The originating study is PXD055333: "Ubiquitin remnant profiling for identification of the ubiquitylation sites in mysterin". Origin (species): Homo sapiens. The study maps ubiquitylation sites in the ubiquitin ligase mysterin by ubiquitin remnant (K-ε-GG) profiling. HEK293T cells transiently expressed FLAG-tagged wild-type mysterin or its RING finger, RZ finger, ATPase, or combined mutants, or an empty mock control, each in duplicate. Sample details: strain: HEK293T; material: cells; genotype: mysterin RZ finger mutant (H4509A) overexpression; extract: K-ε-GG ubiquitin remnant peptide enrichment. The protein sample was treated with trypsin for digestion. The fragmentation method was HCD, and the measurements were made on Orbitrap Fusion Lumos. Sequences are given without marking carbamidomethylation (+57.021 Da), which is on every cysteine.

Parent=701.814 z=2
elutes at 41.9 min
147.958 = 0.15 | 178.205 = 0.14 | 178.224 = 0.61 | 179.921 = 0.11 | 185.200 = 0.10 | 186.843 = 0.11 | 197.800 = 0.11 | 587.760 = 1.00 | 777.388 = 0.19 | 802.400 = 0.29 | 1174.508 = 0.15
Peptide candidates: {"DIPDCPCGAK[GG]R": "60%"}
Assignments:
802.400 y6+
1174.508 y9+
587.760 y9++